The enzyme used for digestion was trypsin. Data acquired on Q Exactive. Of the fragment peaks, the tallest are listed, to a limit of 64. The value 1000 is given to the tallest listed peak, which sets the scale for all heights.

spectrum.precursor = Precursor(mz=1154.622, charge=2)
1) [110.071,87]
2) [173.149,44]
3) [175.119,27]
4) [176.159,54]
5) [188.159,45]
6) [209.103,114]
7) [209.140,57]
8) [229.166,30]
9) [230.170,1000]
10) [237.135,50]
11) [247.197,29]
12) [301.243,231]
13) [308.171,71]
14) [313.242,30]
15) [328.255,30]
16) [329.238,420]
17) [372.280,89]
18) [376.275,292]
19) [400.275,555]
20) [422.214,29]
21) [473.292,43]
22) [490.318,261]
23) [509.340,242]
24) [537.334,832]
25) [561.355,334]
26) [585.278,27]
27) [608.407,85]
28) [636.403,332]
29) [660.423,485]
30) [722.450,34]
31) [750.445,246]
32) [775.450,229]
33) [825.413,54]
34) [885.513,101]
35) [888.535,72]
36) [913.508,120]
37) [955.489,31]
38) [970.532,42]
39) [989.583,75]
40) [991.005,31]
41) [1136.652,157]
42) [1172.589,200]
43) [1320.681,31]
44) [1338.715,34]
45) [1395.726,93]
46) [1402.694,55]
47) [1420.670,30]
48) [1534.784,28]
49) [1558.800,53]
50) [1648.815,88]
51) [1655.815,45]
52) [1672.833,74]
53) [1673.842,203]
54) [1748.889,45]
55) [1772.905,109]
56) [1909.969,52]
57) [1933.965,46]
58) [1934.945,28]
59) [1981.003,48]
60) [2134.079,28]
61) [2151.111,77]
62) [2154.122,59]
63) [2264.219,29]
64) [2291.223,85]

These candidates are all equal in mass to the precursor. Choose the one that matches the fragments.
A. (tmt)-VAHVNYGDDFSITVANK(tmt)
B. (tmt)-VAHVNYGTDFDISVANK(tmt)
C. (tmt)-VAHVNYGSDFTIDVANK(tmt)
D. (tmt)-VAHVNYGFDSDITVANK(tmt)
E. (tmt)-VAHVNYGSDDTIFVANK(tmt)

C, namely (tmt)-VAHVNYGSDFTIDVANK(tmt). Totals of matched b and y ions: 16 for A, 16 for B, 21 for C, 17 for D and 18 for E.

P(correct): 0.99
Interpreted peaks: [(230.170, "tag ion"), (537.334, "b3"), (400.275, "b2"), (660.423, "y4"), (329.238, "b1"), (561.355, "y3"), (636.403, "b4"), (376.275, "y1"), (490.318, "y2"), (750.445, "b5"), (509.340, "a3"), (301.243, "a1"), (775.450, "y5"), (1172.589, "b9"), (1136.652, "y8"), (913.508, "b6"), (209.103, "int. AH"), (885.513, "a6"), (1395.726, "y11"), (372.280, "a2"), (1648.815, "b13"), (110.071, "H immonium"), (608.407, "a4"), (989.583, "y7"), (1672.833, "y13"), (888.535, "y6"), (308.171, "int. AHV"), (209.140, "int. HV-CO"), (1402.694, "b11-H2O"), (1558.800, "y12"), (237.135, "int. HV"), (1655.815, "y13-NH3"), (473.292, "y2-NH3"), (970.532, "b7"), (1338.715, "y10"), (722.450, "a5"), (422.214, "int. AHVN")]